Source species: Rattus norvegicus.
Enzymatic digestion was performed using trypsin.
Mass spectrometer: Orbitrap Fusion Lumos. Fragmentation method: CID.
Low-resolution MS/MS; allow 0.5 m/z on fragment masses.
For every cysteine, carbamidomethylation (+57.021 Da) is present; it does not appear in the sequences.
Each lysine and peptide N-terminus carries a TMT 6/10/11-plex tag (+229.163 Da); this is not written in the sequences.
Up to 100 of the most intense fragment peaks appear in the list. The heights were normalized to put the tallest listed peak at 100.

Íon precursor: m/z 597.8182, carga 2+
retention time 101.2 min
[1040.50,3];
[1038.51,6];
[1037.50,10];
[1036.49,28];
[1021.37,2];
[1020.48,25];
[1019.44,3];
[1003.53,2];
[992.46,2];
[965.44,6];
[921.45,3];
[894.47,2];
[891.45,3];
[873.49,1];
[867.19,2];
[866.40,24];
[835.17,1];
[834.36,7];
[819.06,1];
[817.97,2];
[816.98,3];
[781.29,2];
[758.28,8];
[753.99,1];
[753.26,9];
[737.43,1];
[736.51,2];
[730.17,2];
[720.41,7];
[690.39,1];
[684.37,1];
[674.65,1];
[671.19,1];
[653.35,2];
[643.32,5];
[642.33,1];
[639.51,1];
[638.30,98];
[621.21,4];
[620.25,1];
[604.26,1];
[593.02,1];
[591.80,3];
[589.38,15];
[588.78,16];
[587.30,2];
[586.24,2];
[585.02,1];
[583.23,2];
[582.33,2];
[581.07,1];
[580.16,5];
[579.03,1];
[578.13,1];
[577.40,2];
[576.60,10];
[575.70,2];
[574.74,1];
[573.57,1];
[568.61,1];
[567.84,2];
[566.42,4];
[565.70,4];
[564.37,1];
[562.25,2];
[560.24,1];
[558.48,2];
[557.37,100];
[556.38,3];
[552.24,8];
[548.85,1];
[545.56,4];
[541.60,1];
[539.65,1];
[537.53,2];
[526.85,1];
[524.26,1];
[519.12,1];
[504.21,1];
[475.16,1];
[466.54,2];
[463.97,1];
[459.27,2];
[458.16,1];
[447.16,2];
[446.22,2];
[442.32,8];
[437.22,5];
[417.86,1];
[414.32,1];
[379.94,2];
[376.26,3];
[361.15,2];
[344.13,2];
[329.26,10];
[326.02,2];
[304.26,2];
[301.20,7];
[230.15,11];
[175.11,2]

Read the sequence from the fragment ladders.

Precursor (2+) at m/z 597.8182: neutral mass 1193.622 Da.

y ions in order from the C-terminus, measured from water plus a proton (19.018):
y? 638.30: +619.28 = an open gap
y? 753.26: +114.96 = D
y? 866.40: +113.14 = L/I
Beyond the last y ion, up to the whole peptide (MH+): 328.23 = V with the terminal +229.16

The b series is read from the N-terminus and starts from a proton (1.007):
b1 329.26: +328.25 = V with the terminal +229.16
b2 442.32: +113.06 = L/I
b3 557.37: +115.05 = D
b4 720.41: +163.04 = Y
b5 834.36: +113.95 = N
b6 891.45: +57.09 = G
b7 1020.48: +129.03 = E
Whole peptide (MH+, less water) minus the last b ion: 156.14 = R

The match is the peptide VIDYNGER. Its calculated mass is 1193.624 Da. These steps cannot tell L from I.

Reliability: very strong
Identified fragments:
b(3): 557.37
y(5): 638.30
b(7): 1020.48
y(7): 866.40
precursor-H2O 2+: 588.78
b(1): 329.26
y(6): 753.26
b(2): 442.32
a(1): 301.20
b(4): 720.41
b(5): 834.36
y(5)-NH3: 621.21
b(6): 891.45
b(7) isotope: 1021.37
b(3) isotope: 558.48
b(5) isotope: 835.17